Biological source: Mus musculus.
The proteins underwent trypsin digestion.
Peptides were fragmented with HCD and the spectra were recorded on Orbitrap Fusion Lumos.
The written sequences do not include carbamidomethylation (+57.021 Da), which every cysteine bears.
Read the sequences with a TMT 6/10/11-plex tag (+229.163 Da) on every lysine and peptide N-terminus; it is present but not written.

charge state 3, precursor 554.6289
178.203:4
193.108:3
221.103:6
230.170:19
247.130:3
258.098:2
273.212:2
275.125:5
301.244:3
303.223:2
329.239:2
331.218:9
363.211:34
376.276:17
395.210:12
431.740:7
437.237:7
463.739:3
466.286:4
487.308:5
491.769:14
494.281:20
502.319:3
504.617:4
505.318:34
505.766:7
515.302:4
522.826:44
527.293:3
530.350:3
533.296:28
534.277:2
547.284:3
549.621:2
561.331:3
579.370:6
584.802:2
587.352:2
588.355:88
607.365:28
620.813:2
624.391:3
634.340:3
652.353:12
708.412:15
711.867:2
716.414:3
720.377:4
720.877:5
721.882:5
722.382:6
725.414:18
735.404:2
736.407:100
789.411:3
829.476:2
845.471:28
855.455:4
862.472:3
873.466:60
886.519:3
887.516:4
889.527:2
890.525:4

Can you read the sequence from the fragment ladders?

At charge 3+, a precursor m/z of 554.6289 gives a neutral mass of 1660.865 Da.

y-ion ladder, read starting at the C-terminus, from H2O plus a proton (19.018):
y1 376.276: +357.258 = K(+229.16)
y2 505.318: +129.042 = E
y3 652.353: +147.035 = M(+15.99)
y4 789.411: +137.058 = H
Going from the last y ion to the whole peptide (MH+): 872.46 = residues left unassigned

The b series is read from the N-terminus and starts from a proton (1.007):
b1 331.218: +330.211 = T with the terminal +229.16
b2 494.281: +163.063 = Y
b3 607.365: +113.084 = L/I
b4 736.407: +129.042 = E
b5 873.466: +137.059 = H

We match the spectrum to TYLEHHM[Oxidation]EK, calculated mass 1660.865 Da. The steps do not tell L from I, so the letters chosen there are not shown by the ladders.

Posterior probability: 0.99
Explained peaks: cleaved tag 230.170; internal HH-CO 247.130; internal HH 275.125; a1 303.223; b1 331.218; y4-CH4SO++ 363.211; y1 376.276; y4++ 395.210; y5-CH4SO++ 431.740; b5++ 437.237; y5++ 463.739; a2 466.286; y2-H2O 487.308; b2 494.281; y2 505.318; b6++ 505.766; prec-CH4SO+++ 533.296; a3 579.370; y7++ 584.802; y3-CH4SO 588.355; b3 607.365; y3-H2O 634.340; y3 652.353; a4 708.412; y4-CH4SO 725.414; b4 736.407; y4 789.411; a5 845.471; b5-H2O 855.455; y5-CH4SO 862.472; b5 873.466